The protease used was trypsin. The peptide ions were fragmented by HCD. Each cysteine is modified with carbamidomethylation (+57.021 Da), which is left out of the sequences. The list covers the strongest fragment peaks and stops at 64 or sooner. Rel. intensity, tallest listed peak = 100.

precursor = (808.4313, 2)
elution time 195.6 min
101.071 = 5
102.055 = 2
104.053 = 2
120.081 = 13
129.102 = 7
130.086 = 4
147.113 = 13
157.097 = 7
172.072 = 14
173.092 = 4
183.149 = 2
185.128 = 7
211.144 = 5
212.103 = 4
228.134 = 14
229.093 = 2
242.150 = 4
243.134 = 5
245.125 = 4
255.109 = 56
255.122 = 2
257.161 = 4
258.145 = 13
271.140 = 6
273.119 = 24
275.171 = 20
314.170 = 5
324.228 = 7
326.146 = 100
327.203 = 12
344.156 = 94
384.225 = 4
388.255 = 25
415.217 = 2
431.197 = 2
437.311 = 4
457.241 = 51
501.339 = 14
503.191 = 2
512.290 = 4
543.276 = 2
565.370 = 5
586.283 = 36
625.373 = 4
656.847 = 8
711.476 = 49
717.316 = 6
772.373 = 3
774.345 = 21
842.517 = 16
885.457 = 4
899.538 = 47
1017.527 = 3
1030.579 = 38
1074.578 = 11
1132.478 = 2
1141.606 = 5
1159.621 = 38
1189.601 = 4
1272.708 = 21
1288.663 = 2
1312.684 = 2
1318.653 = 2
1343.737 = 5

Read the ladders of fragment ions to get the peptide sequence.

The 2+ precursor at m/z 808.4313 corresponds to a neutral mass of 1614.848 Da.

Here is the y series, read from the C-terminus and starting from water plus a proton (19.018):
y1 147.113: +128.095 = K
y2 275.171: +128.058 = Q
y3 388.255: +113.084 = L/I
y4 501.339: +113.084 = L/I
y6 711.476: +210.137 = a gap (could be L/I + P, in either order)
y7 842.517: +131.041 = M
y8 899.538: +57.021 = G
y9 1030.579: +131.041 = M
y10 1159.621: +129.042 = E
y11 1272.708: +113.087 = L/I
y12 1343.737: +71.029 = A
MH+ minus the last y ion: 272.12 = a stretch of undetermined residues

With a proton (1.007) as the starting point, the b ladder from the N-terminus reads:
b2 172.072: +171.065 = a gap (could be G + N, in either order)
b3 273.119: +101.047 = T
b4 344.156: +71.037 = A
b5 457.241: +113.085 = L/I
b6 586.283: +129.042 = E
b7 717.316: +131.033 = M
b8 774.345: +57.029 = G

What the steps support is [171.065]TALEMGM[210.137]LLQK; they leave the rest open. L is written for L/I.

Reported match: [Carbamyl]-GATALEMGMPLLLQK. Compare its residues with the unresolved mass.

[Carbamyl]-GA accounts for the 171.065 gap (calc. 171.064).
PL accounts for the 210.137 gap (calc. 210.137).
The peptide's calculated mass is 1614.847 Da.

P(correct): 99%
Matched peaks:
ion	m/z
imm(Q)	101.07
imm(E)	102.06
imm(M)	104.05
y1-H2O	129.10
y1-NH3	130.09
y1	147.11
b2	172.07
AT internal	173.09
PL-CO internal	183.15
AL internal	185.13
PL internal	211.14
LQ internal	242.15
LE internal	243.13
a3	245.13
b3-H2O	255.11
y2-H2O	257.16
y2-NH3	258.15
b3	273.12
y2	275.17
ALE internal	314.17
PLL internal	324.23
b4-H2O	326.15
b4	344.16
y3	388.26
TALE internal	415.22
LEMG internal	431.20
PLLL internal	437.31
b5	457.24
y4	501.34
PLLLQ internal	565.37
b6	586.28
y6	711.48
b7	717.32
b8	774.35
y7	842.52
y8	899.54
y9	1030.58
y10-H2O	1141.61
y10	1159.62
y11	1272.71
y12	1343.74